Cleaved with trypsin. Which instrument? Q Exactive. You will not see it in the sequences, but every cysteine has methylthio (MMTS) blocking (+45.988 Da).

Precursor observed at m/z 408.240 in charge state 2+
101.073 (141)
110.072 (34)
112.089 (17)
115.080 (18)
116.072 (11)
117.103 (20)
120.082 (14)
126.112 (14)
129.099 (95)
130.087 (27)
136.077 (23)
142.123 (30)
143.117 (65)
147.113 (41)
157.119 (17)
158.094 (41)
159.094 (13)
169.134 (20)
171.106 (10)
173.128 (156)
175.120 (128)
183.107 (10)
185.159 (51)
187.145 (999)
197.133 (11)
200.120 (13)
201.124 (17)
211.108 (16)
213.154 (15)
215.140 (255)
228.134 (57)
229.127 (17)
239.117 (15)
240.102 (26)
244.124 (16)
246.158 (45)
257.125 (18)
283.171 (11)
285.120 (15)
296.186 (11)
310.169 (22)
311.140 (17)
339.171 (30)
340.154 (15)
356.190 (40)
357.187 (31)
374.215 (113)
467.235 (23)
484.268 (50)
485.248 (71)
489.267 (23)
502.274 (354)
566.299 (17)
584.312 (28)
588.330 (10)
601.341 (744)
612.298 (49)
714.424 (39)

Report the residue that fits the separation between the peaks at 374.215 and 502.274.
Taking the difference yields 128.059, in agreement with glutamine (Q), residue mass 128.059.

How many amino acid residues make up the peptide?
7 residues.

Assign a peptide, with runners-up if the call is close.
TLVQQAR
ID confidence: confident, 99%

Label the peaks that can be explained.
y1 = 175.12, y2 = 246.16, y3 = 374.22, y4 = 502.27, y5 = 601.34, y6 = 714.42, b2 = 215.14, y1-NH3 = 158.09, y2-NH3 = 229.13, y3-NH3 = 357.19, y4-NH3 = 485.25, y5-NH3 = 584.31, a2 = 187.15, VQ internal = 228.13, QQ internal = 257.13, VQQ internal = 356.19, imm(Q) = 101.07

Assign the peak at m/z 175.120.
The ion y1 gives the peak at m/z 175.120; it corresponds to the last residue (R), charge 1+.

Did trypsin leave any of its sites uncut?
None.

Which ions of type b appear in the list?
b2.